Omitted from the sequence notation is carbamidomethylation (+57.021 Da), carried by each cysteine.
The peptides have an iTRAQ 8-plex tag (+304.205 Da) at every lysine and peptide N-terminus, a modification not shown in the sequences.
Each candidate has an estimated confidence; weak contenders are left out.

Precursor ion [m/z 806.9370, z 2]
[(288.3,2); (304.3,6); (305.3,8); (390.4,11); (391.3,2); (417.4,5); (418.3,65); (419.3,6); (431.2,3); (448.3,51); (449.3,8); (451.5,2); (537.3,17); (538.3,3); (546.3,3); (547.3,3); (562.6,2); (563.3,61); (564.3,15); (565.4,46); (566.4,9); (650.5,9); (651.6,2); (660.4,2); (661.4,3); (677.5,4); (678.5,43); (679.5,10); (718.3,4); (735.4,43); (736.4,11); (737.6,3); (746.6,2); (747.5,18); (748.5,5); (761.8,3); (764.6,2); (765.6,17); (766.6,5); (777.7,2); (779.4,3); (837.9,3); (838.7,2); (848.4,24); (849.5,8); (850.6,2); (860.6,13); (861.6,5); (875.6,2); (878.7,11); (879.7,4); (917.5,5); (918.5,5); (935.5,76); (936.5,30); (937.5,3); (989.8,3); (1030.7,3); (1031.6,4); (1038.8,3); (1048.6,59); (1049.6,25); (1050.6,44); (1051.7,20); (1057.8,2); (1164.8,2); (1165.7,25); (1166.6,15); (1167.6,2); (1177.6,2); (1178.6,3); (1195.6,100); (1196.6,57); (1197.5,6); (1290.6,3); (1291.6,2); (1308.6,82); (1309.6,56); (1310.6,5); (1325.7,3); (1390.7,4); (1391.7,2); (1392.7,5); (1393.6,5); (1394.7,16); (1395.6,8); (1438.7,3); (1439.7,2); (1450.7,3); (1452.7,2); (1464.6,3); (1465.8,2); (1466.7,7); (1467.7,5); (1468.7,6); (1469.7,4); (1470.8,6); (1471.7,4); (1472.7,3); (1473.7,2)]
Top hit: LFLSIGDDCLR
Estimated probability: 99%
Modified residues: only the fixed ones
Monoisotopic mass: 1611.8597 Da
Error: -0.2 ppm
Intensity explained: 75%
Cleavages seen: 9 of 10
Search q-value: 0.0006
Neutral mass: 1611.859 Da
Order not shown by the fragments: G6-D7
Interpreted peaks:
1195.6 y10
935.5 y8
418.3 b1
563.3 y4
1048.6 y9
1196.6 y10 isotope
448.3 y3
565.4 b2
1050.6 b7
678.5 b3
735.4 y6
936.5 y8 isotope
1049.6 y9 isotope
1165.7 b8
848.4 y7
1051.7 b7 isotope
747.5 b4-H2O
537.3 a2
765.6 b4
564.3 y4 isotope
1166.6 b8 isotope
860.6 b5-H2O
390.4 a1
736.4 y6 isotope
878.7 b5
679.5 b3 isotope
566.4 b2 isotope
650.5 a3
849.5 y7 isotope
449.3 y3 isotope
419.3 b1 isotope
861.6 b5-H2O isotope
917.5 y8-H2O
766.6 b4 isotope
718.3 y6-NH3
879.7 b5 isotope
431.2 y3-NH3
1178.6 y10-NH3
547.3 b2-H2O
546.3 y4-NH3
1325.7 b9
1438.7 b10
1439.7 b10 isotope
1177.6 y10-H2O
288.3 y2

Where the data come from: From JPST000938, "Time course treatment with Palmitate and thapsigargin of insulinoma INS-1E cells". Sample species: Rattus rattus. Experimental condition: material: INS-1E insulinoma cells; strain: INS-1E. Protein digestion was performed with trypsin. The fragmentation method was CID, and the measurements were made on LTQ Orbitrap Velos. The fragment scans are low resolution (about ±0.5 m/z).